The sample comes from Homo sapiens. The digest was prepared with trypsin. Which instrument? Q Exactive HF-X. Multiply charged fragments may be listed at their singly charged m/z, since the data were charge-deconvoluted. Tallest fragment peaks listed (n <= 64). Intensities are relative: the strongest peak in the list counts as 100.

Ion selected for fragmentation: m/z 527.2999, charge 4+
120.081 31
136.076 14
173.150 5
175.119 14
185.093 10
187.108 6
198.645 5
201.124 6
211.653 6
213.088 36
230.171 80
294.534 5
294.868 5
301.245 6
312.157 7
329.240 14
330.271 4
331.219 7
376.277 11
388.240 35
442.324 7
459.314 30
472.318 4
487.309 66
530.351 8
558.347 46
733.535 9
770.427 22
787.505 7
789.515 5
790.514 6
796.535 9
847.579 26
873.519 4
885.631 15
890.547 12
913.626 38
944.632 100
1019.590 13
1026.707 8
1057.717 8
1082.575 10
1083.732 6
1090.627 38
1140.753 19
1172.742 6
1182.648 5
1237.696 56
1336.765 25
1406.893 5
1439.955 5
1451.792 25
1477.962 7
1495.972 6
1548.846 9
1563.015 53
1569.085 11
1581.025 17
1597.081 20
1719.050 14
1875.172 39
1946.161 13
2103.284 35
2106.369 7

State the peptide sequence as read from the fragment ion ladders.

The precursor ion (m/z 527.2999, charge 4+) has a neutral mass of 2105.170 Da.

y series, reading in from the C-terminus, initial value water plus a proton (19.018):
y1 175.119: +156.101 = R
y(n) 890.547: +715.428 = an unresolved gap
y(n) 1019.590: +129.043 = E
y(n) 1090.627: +71.037 = A
y(n) 1237.696: +147.069 = F
y(n) 1336.765: +99.069 = V
y(n) 1451.792: +115.027 = D
y(n) 1548.846: +97.054 = P
Subtract the last y ion from the whole peptide (MH+): 557.33 = an unresolved gap

b-ion ladder, read starting at the N-terminus, from a single proton (1.007):
b1 331.219: +330.212 = T with the terminal +229.16
b2 388.240: +57.021 = G
b3 487.309: +99.069 = V
b4 558.347: +71.038 = A
b6 770.427: +212.080 = perhaps D + P (order unknown)

The steps fix (+229.16)-TGVAPDVFAE<gap 715.428>R, where a mass stands for residues that they leave open.

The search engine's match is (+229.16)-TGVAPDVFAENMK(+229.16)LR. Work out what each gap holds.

The gap of 715.428 is NMK(+229.16)L, calculated 715.425.
The peptide's calculated mass is 2105.171 Da.

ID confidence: high
Fragment assignments: 175.119 (y1) | 890.547 (y5) | 1019.590 (y6) | 1090.627 (y7) | 1237.696 (y8) | 1336.765 (y9) | 1451.792 (y10) | 1548.846 (y11) | 331.219 (b1) | 388.240 (b2) | 487.309 (b3) | 558.347 (b4) | 770.427 (b6) | 873.519 (y5-NH3) | 459.314 (a3) | 530.351 (a4) | 312.157 (PDV internal) | 120.081 (immonium F) | 230.171 (whole tag)